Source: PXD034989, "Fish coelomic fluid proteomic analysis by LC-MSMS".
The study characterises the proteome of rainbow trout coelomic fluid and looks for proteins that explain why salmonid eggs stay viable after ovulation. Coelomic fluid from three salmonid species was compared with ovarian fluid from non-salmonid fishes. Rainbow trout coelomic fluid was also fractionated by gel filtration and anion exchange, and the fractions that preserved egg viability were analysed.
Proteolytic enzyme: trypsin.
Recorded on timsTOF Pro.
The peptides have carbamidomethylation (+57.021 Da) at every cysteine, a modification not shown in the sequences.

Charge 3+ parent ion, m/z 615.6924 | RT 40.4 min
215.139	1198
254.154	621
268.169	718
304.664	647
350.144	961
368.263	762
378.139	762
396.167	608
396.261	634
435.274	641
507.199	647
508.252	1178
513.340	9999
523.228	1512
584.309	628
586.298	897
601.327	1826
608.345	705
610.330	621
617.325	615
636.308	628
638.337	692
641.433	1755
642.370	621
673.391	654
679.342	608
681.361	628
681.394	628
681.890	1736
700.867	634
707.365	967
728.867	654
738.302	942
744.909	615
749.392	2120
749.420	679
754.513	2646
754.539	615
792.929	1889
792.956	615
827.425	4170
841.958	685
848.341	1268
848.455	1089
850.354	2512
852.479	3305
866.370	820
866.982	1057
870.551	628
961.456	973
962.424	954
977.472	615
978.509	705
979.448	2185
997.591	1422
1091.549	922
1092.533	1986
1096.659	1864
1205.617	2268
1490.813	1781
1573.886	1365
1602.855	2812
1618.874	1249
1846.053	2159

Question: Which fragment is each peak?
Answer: y5 513.340; y6 641.433; y7 754.513; y9 997.591; y10 1096.659; y12^2+ 681.394; y13 1490.813; y14 1618.874; b6 749.392; b7 848.455; b9 1091.549

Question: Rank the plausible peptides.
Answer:
1. LIQEHQVENLKPAVVK | secure, 99%